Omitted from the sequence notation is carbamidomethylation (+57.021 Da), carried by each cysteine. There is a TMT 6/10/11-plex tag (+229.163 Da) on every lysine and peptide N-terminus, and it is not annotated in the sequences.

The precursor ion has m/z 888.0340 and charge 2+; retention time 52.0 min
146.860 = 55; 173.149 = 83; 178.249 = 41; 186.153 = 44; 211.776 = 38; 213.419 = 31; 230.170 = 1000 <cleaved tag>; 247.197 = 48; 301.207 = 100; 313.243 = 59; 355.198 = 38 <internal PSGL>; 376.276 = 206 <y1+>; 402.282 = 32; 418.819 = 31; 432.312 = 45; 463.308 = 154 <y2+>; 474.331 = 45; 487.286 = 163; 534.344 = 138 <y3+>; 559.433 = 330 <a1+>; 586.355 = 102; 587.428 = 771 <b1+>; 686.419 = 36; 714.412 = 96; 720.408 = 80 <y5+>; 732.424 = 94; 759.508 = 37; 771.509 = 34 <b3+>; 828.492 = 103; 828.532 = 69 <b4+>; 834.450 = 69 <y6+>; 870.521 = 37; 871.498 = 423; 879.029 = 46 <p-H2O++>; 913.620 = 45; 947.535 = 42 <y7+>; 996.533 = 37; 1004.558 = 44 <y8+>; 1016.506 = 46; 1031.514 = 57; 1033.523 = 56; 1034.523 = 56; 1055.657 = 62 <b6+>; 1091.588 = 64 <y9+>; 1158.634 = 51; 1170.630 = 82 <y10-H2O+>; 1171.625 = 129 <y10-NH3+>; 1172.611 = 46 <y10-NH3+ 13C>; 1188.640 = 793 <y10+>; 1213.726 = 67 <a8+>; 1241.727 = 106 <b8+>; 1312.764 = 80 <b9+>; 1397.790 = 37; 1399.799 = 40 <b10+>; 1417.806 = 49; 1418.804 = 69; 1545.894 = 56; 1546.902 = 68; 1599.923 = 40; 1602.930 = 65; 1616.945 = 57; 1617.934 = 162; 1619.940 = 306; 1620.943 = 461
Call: KPSGLNGEASK
Estimated probability: 0.99
Theoretical neutral mass: 1774.0557 Da; Precursor mass error: -1.3 ppm; Matched intensity: 56%; Cleavages seen: 9 of 10; Observed mass: 1774.053 Da

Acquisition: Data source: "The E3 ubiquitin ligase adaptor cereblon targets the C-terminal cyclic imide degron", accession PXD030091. The study's record names Homo sapiens and Bos taurus. Sample details: strain: MM.1S; material: cells. The peptides result from digestion with trypsin. How were the spectra acquired? On Orbitrap Fusion Lumos, using HCD.